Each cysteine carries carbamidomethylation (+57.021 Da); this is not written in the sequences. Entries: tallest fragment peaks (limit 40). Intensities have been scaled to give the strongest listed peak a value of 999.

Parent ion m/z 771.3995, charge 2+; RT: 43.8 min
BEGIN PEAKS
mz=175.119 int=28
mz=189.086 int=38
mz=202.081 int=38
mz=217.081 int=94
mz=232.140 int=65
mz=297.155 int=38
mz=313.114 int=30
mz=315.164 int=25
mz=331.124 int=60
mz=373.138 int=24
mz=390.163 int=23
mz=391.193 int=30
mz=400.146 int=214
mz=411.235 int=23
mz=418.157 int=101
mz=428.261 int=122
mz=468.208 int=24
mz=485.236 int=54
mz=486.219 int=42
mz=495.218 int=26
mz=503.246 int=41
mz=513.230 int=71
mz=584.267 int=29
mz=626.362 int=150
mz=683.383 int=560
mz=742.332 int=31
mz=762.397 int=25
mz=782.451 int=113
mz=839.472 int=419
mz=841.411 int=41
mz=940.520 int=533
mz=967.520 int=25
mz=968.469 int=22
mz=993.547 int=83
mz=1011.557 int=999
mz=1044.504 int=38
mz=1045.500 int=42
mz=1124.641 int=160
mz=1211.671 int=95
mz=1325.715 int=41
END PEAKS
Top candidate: SENSIATGVGPTPVGR - confident
Mods: none | Formula: C64H108N20O24 | Theoretical neutral mass: 1540.7845 Da | Precursor mass error: -0.1 ppm | Cleavages seen: 12 of 15 | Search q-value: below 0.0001
Assignments: y1+ 175.12, y2+ 232.14, y4+ 428.26, y6+ 626.36, y7+ 683.38, y8+ 782.45, y9+ 839.47, y10+ 940.52, y11+ 1011.56, y12+ 1124.64, y13+ 1211.67, y14+ 1325.72, b2+ 217.08, b3+ 331.12, b4+ 418.16, y4-NH3+ 411.24, y11-H2O+ 993.55, b3-H2O+ 313.11, b4-H2O+ 400.15, b5-H2O+ 513.23, b6-H2O+ 584.27, b8-H2O+ 742.33, b9-H2O+ 841.41, a2+ 189.09, a4+ 390.16, p-H2O++ 762.40, internal NS 202.08, internal NSI-H2O 297.16, internal NSI 315.16

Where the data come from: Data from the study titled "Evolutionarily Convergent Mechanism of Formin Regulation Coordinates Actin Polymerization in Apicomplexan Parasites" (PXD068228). Source organism: Toxoplasma gondii ME49. Sample details: strain: ME49; extract: in-gel tryptic digest. The protease used was trypsin. Analysis was carried out on Orbitrap Eclipse.